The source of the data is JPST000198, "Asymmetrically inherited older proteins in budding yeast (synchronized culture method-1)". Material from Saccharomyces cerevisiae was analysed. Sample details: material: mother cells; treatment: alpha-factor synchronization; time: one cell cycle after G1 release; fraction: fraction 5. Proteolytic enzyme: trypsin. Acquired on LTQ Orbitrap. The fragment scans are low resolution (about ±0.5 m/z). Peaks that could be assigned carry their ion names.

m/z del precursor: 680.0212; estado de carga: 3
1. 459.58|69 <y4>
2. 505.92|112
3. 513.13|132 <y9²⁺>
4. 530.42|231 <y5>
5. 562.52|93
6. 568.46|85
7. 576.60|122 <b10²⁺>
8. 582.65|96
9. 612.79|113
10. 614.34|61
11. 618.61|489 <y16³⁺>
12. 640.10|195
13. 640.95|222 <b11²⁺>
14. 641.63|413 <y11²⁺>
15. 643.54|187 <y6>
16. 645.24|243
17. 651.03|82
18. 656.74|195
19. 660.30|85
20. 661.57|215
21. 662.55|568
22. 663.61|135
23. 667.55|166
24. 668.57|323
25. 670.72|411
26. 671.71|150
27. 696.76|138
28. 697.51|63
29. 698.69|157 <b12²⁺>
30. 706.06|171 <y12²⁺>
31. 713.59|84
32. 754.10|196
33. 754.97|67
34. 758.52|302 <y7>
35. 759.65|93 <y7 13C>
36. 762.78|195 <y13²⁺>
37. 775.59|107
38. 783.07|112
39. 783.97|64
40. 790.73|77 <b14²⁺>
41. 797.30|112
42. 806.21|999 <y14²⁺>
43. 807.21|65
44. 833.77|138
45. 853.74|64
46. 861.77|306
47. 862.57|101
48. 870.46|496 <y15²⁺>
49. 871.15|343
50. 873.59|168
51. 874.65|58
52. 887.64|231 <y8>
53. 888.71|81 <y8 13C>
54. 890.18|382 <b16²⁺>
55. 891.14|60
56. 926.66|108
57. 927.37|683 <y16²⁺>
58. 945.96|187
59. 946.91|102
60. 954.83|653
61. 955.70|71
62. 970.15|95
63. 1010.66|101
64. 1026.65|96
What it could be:
* ANLESLEKEHEDLAAQLK [secure]
Mods: none
Formula: C87H144N24O32
Mass error: +1.9 ppm
Protein match: Intracellular protein transport protein USO1 (USO1, P25386)